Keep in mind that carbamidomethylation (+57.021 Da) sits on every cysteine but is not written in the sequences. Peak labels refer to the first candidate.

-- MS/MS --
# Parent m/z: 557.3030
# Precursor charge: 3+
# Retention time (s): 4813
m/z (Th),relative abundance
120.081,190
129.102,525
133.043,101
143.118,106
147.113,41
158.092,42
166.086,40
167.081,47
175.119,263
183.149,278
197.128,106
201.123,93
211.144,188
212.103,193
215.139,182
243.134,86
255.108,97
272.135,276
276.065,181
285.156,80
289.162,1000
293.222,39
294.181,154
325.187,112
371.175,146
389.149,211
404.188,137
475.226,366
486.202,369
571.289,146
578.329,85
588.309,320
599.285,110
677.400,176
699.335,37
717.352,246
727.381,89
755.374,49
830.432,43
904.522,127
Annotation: y1+ at 175.119 | y2+ at 289.162 | y3+ at 404.188 | y4+ at 475.226 | y5+ at 588.309 | y6+ at 717.352 | y7+ at 830.432 | b6+ at 727.381 | y1-NH3+ at 158.092 | y2-NH3+ at 272.135 | y6-H2O+ at 699.335 | internal PL-CO at 183.149 | internal PL at 211.144 | internal LE-CO at 215.139 | internal LE at 243.134 | internal CD at 276.065 | internal PLC at 371.175 | internal LCD at 389.149 | internal PLCD at 486.202 | internal PLCDL at 599.285 | C(cam) immonium at 133.043
Leading candidate: IKPLCDLLEIADNR
Match probability: 0.98
Alternatives: none
Modifications: only the fixed ones
Formula: C72H124N20O23S
Monoisotopic mass: 1668.8869 Da
Precursor error: +0.2 ppm
Bond coverage: 8 of 13
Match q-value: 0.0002
Protein: Importin subunit alpha (SRP1, Q02821)
Precursor neutral mass: 1668.887 Da
Peptide ends: one end was not made by the enzyme
Residues the ladder does not order: I1-D6

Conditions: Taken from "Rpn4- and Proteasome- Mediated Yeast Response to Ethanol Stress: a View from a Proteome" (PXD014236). Taxon: Saccharomyces cerevisiae. Experimental condition: medium: YPD. The digestion used trypsin. The instrument in this experiment was Q Exactive HF.